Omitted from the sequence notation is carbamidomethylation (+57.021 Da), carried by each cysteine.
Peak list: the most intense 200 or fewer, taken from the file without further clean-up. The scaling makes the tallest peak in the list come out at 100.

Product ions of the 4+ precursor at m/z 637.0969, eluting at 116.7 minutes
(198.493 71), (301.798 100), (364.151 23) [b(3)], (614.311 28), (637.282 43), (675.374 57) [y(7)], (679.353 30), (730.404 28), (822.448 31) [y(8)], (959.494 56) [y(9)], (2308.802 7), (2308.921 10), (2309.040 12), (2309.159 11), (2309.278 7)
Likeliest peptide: EAYIPETVLALVSSLHFAGATLSR (60%)

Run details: In terms of species, the sample is from Sordaria macrospora. Digestion of the proteins employed trypsin.